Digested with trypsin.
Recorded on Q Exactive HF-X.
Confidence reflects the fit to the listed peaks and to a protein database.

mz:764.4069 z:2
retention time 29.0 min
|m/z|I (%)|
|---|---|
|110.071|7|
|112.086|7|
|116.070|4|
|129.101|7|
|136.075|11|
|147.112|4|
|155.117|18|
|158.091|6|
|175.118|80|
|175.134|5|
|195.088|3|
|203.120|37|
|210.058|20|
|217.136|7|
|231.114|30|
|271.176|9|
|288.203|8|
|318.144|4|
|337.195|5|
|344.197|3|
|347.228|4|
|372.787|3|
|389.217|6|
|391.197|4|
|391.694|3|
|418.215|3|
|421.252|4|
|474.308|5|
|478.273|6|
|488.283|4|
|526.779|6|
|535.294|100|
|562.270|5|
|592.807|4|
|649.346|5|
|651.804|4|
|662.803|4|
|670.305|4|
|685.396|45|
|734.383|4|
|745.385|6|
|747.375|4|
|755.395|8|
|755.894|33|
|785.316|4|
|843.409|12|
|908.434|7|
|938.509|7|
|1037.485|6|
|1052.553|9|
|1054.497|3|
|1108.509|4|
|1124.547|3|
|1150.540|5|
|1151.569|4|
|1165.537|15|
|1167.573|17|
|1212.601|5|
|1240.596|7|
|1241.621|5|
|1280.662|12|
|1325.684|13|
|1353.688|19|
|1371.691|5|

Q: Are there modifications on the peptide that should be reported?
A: None.

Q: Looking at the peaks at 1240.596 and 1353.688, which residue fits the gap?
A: For a gap of 113.092, the match is leucine or isoleucine (L/I), with residue mass 113.084.

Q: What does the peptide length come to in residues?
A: A total of 13 residues.

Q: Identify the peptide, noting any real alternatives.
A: VMIDNNRPNSVLR
Posterior probability: 0.99

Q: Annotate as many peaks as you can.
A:
535.294,y(9)(2+)
175.118,y(1)
685.396,y(6)
203.120,a(2)
755.894,p-NH3(2+)
231.114,b(2)
1353.688,b(12)
1167.573,y(10)-NH3
1325.684,a(12)
1280.662,y(11)-NH3
843.409,b(7)
1052.553,y(9)-NH3
271.176,y(2)-NH3
755.395,p-H2O(2+)
288.203,y(2)
1240.596,b(11)
112.086,immonium R-NH3
938.509,y(8)-NH3
478.273,y(8)(2+)
526.779,y(9)-NH3(2+)
1037.485,b(9)-NH3
158.091,y(1)-NH3
1212.601,a(11)
562.270,b(10)-H2O(2+)
649.346,y(11)(2+)
592.807,y(10)(2+)
421.252,y(7)(2+)
1054.497,b(9)
344.197,b(3)

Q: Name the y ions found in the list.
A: y1, y2, y6, y7, y8, y9, y10 and y11.

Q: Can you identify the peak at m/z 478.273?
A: Assignment for m/z 478.273: y(8)(2+), i.e. the last 8 residues (NRPNSVLR), charge 2+.